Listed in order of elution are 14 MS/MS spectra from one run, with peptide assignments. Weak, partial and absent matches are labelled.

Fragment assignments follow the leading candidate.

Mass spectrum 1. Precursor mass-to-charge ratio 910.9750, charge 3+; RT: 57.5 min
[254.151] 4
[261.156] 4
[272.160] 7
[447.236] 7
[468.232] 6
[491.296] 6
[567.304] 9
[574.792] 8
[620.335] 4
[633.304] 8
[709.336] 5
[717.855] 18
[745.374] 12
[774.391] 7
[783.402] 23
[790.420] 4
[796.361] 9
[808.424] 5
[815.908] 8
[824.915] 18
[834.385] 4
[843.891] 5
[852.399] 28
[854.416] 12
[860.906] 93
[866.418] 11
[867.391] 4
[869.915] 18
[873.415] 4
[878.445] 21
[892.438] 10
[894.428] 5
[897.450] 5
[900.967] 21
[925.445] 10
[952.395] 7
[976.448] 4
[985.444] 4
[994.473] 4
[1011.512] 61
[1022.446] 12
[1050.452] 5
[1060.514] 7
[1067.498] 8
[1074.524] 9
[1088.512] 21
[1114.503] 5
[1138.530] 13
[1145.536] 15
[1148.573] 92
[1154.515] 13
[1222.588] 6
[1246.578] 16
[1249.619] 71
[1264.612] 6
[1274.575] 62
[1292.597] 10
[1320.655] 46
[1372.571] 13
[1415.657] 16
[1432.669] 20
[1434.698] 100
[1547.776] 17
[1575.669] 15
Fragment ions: -
Top hit: no reliable match

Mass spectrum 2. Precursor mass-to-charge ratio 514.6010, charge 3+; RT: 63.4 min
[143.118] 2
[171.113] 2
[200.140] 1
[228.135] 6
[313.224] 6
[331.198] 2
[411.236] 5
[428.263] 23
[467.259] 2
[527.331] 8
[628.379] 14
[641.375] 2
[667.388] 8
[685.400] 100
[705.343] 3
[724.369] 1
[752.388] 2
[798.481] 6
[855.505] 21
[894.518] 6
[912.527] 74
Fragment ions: -
Top hit: unidentified

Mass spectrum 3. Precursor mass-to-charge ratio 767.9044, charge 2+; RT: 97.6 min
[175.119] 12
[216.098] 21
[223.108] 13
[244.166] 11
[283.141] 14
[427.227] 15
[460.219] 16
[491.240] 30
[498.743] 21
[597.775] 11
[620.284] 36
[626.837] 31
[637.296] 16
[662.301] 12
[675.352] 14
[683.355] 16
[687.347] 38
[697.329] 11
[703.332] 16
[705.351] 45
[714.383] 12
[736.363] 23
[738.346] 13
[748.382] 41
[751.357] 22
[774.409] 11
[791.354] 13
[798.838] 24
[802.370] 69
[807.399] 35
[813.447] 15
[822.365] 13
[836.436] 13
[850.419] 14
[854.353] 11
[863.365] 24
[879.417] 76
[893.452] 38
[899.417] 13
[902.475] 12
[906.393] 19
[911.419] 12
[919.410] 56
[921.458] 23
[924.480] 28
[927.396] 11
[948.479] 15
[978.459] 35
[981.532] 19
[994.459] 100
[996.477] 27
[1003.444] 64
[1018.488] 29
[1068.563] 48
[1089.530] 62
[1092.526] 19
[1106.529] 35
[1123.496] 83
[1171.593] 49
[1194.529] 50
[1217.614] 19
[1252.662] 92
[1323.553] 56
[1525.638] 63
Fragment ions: -
Top hit: unidentified
Several fragments fit a peptide of similar m/z: SQMTQEASDEAEDMKEAMNR, charge 3, m/z 767.66; its peaks: y1 at 175.119, b2 at 216.098, y4 at 491.240, y5 at 620.284, y6 at 748.382, y7 at 879.417, y10 at 1194.529

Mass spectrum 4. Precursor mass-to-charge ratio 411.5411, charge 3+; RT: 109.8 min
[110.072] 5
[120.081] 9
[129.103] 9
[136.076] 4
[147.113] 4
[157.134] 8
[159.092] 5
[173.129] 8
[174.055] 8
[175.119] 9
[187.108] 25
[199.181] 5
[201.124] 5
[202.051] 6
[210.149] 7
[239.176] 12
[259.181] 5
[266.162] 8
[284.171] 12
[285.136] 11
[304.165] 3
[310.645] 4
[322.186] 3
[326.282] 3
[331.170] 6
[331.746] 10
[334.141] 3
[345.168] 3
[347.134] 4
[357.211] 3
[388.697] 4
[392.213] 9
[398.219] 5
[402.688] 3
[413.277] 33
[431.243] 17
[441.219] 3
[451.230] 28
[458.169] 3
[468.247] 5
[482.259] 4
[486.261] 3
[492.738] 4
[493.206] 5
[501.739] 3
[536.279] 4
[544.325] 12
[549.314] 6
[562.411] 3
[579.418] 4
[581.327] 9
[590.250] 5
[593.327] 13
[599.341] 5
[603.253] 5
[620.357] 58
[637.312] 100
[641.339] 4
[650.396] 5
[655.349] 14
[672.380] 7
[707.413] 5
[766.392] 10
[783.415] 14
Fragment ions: -
Top hit: unknown

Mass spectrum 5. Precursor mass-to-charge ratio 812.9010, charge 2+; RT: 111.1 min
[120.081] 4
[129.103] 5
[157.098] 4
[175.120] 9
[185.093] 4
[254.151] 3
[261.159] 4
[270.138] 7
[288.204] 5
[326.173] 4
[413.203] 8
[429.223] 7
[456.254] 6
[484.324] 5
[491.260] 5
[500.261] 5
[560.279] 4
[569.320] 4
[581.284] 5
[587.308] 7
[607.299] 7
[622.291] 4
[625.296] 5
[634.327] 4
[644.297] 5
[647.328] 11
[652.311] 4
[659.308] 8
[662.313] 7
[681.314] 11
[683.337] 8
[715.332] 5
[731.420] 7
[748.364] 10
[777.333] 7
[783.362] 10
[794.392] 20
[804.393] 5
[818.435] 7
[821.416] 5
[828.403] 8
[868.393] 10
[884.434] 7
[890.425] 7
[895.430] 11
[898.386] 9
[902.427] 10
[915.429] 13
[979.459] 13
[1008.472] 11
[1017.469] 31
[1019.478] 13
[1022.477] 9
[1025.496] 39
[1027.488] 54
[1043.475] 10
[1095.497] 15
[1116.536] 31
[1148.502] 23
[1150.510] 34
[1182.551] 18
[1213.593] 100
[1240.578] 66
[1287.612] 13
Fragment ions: y6 at 681.314, y7 +F at 828.403, y8 +S at 915.429, y11 +PDL at 1240.578, b2 +GV at 157.098, y8-17 at 898.386, a2 at 129.103, precursor-17(2+) at 804.393, F immonium at 120.081
Top hit: GVVEPDLSFSSC(+57.02)TVK - likely, 70%; alternatively anything else - unlikely, 30%

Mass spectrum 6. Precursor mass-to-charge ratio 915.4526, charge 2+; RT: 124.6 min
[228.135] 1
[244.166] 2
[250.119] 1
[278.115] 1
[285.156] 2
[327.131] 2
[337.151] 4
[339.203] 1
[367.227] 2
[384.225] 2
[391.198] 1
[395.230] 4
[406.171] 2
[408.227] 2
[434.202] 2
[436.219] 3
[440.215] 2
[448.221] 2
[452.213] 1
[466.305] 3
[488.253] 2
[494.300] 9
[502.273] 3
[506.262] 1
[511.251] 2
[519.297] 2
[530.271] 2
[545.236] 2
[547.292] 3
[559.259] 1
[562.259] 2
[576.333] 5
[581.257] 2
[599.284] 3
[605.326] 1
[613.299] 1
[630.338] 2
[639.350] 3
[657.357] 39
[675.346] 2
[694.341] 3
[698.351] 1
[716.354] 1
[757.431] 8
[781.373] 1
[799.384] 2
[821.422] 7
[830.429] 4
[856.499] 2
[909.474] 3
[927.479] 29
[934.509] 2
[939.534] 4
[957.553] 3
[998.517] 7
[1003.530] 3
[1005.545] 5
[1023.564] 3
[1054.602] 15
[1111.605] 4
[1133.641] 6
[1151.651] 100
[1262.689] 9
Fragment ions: -
Top hit: unassigned

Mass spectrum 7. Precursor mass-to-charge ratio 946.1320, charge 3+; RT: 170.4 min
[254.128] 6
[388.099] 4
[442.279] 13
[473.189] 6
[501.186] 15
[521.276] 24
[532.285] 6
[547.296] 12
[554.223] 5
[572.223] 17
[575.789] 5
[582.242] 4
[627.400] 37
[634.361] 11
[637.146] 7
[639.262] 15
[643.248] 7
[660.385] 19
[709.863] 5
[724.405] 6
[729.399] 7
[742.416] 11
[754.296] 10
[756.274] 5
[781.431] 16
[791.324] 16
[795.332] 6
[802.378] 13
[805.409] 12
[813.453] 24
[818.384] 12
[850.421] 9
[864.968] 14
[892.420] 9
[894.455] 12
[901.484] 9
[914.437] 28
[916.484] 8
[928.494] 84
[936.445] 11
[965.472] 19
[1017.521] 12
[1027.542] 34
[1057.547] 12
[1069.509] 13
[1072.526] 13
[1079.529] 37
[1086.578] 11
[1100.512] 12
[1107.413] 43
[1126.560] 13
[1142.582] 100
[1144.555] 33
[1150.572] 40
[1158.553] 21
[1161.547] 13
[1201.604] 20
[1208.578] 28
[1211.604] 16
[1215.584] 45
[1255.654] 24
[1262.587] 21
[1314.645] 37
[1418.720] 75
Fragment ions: -
Top hit: no reliable match

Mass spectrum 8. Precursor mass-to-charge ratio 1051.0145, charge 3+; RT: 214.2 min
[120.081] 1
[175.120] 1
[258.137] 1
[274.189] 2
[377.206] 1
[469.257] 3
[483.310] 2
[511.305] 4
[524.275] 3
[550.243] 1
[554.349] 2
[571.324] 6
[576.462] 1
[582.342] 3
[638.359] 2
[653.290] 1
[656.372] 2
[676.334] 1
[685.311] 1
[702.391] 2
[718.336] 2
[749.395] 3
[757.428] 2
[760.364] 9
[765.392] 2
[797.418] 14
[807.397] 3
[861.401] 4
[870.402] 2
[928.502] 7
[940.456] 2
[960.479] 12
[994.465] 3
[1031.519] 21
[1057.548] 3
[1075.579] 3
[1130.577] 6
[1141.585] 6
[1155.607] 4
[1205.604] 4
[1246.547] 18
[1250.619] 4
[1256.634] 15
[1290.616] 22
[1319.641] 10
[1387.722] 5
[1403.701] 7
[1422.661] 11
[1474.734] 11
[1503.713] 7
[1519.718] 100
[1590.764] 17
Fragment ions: -
Top hit: unassigned

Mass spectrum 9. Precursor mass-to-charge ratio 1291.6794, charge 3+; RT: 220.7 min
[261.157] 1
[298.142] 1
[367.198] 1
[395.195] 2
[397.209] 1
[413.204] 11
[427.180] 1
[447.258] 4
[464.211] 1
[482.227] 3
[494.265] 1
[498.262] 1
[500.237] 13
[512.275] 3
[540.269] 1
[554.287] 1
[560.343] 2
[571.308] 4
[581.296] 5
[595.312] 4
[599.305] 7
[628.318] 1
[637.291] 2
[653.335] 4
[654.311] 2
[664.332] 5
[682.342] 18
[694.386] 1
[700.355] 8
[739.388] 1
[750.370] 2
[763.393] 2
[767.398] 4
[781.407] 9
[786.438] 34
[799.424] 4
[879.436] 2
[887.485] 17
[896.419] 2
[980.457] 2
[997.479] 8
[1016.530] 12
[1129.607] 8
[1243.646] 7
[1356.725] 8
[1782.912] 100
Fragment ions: -
Top hit: unidentified

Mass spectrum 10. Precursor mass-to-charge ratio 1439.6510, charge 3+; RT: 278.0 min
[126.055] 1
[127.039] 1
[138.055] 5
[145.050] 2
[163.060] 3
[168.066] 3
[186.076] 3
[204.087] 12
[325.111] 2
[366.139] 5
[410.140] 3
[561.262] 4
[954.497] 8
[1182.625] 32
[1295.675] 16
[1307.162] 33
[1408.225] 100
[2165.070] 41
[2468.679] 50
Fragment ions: -
Top hit: none found

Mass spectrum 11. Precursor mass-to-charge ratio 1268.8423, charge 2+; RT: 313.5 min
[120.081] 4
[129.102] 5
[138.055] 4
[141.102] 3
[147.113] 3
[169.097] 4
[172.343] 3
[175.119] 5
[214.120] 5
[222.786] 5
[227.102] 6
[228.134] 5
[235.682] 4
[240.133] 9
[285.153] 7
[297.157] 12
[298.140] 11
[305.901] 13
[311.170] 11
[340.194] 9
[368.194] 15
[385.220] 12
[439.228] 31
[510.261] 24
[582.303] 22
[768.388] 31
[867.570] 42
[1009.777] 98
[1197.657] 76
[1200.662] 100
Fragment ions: -
Top hit: unidentified

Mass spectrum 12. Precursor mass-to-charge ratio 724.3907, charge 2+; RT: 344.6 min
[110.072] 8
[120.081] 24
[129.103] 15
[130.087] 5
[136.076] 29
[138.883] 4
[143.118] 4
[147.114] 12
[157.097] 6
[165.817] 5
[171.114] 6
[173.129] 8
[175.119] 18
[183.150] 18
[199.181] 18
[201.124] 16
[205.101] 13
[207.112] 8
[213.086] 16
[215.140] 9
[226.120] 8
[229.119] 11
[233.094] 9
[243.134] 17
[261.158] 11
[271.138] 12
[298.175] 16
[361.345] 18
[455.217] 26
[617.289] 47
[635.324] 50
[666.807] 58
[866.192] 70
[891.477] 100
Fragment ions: -
Top hit: none found

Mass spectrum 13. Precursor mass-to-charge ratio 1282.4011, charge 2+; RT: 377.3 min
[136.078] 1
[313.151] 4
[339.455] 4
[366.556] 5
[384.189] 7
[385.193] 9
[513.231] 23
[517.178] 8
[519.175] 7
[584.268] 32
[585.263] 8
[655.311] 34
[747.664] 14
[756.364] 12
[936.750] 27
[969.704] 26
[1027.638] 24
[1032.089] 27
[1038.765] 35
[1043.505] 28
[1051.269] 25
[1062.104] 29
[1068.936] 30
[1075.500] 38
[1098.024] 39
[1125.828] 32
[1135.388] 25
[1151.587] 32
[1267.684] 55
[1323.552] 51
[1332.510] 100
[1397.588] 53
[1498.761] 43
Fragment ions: -
Top hit: no confident match

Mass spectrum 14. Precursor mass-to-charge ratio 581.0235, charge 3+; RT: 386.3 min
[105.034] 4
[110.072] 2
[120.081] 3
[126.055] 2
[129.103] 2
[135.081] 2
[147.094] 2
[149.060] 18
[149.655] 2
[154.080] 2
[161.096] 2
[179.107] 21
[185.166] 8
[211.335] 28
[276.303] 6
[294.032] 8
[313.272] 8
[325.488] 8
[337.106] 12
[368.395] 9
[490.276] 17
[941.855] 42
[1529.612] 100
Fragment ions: -
Top hit: none found

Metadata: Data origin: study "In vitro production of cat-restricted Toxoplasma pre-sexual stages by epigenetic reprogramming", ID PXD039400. The study's record names Homo sapiens and Toxoplasma gondii RH. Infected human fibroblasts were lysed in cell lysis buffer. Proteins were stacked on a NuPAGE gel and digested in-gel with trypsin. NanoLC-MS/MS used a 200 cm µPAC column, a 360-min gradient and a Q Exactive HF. Conditions of this sample: strain: RH AP2XII-1 mAID / AP2XI-2 mAID; material: infected human foreskin fibroblast cells; genotype: AP2XII-1 and AP2XI-2 conditional double knockdown (auxin-inducible degron); treatment: indole-3-acetic acid (AP2 depletion); time: 48 h; medium: DMEM with 10% fetal bovine serum. Digested with trypsin. The mass spectrometer used for acquisition was Q Exactive HF.